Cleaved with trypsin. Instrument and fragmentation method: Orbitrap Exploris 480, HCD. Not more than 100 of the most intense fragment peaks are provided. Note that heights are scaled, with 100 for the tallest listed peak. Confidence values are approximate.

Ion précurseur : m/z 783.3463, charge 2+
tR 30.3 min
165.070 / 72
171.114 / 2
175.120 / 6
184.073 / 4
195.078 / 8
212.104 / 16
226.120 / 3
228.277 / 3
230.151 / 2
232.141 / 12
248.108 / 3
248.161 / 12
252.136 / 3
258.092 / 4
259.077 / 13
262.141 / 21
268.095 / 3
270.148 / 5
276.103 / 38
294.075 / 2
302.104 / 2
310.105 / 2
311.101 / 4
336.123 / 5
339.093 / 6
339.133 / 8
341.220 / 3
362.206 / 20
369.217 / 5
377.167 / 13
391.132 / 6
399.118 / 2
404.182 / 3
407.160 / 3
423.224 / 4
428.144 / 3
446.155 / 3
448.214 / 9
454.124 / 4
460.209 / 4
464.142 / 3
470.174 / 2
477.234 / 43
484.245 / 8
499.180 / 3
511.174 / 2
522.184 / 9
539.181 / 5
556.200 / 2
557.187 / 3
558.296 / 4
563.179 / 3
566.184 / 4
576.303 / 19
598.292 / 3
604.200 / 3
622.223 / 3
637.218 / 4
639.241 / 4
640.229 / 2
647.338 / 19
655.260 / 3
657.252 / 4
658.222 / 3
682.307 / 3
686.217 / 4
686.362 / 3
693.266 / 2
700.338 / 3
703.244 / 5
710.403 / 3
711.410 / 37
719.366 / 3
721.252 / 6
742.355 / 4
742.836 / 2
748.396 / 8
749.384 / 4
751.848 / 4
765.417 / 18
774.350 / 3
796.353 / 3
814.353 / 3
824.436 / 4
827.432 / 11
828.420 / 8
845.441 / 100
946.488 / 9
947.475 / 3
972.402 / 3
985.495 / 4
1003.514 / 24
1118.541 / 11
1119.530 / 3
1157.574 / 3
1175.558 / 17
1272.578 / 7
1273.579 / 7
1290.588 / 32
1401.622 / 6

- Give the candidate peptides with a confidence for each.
    M(ox)QN(deam)GDGTPTAVDNTK	almost certain

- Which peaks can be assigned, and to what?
  - 171.114: int AV
- 212.104: b2-CH4SO
- 230.151: y2-H2O
- 248.108: a2
- 248.161: y2
- 252.136: int PTA-H2O
- 258.092: b2-H2O
- 259.077: b2-NH3
- 270.148: int PTA
- 276.103: b2
- 362.206: y3
- 369.217: int PTAV
- 391.132: b3
- 423.224: y8^2
- 460.209: y4-NH3
- 477.234: y4
- 484.245: int PTAVD
- 499.180: b5-CH4SO
- 556.200: b6-CH4SO
- 558.296: y5-H2O
- 563.179: b5
- 576.303: y5
- 647.338: y6
- 657.252: b7-CH4SO
- 703.244: b7-H2O
- 721.252: b7
- 748.396: y7
- 827.432: y8-H2O
- 828.420: y8-NH3
- 845.441: y8
- 946.488: y9
- 985.495: y10-H2O
- 1003.514: y10
- 1118.541: y11
- 1175.558: y12
- 1272.578: y13-H2O
- 1273.579: y13-H2O isotope
- 1290.588: y13
- 1401.622: y14-NH3

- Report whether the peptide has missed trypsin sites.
  No missed cleavages.

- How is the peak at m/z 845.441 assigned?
  You are looking at y8 at m/z 845.441, which corresponds to the last 8 residues (PTAVDNTK), charge 1+.

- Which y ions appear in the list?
  y2, y3, y4, y5, y6, y7, y8, y9, y10, y11, y12 and y13.

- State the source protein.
  Methenyltetrahydrofolate synthase domain-containing protein (A0A8R2AK25), residues 7 to 21.